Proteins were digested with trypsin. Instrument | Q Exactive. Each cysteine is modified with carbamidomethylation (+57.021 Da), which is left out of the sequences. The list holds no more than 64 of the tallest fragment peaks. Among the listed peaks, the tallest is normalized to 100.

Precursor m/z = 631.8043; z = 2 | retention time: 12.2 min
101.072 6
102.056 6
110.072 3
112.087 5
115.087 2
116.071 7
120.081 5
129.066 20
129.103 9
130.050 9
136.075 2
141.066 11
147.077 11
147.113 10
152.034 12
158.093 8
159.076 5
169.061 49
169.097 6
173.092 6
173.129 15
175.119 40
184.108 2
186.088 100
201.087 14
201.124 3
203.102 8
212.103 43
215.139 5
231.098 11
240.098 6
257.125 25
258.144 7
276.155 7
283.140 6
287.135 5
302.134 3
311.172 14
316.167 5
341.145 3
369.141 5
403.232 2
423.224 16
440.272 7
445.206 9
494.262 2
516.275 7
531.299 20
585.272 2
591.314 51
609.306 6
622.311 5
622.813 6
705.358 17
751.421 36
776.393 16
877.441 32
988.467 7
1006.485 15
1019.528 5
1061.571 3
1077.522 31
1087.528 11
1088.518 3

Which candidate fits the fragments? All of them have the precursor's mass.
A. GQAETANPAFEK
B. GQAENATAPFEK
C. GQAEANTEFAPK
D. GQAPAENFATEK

Answer A: GQAETANPAFEK. Ion matches (b and y): 12 for A, 9 for B, 7 for C and 6 for D.

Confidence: 99%
Annotated peaks:
  101.072 imm. Q
  102.056 imm. E
  120.081 imm. F
  129.103 y1-H2O+
  147.113 y1+
  158.093 a2+
  169.061 b2-NH3+
  169.097 PA internal
  173.092 TA internal
  184.108 NP-CO internal
  186.088 b2+
  201.087 AE internal
  203.102 ET-CO internal
  212.103 NP internal
  231.098 ET internal
  240.098 b3-NH3+
  257.125 b3+
  258.144 y2-H2O+
  276.155 y2+
  283.140 ANP internal
  287.135 TAN internal
  302.134 AET internal
  316.167 PAF internal
  369.141 b4-NH3+
  423.224 y3+
  445.206 PAFE internal
  494.262 y4+
  591.314 y5+
  705.358 y6+
  776.393 y7+
  877.441 y8+
  988.467 y9-H2O+
  1006.485 y9+
  1077.522 y10+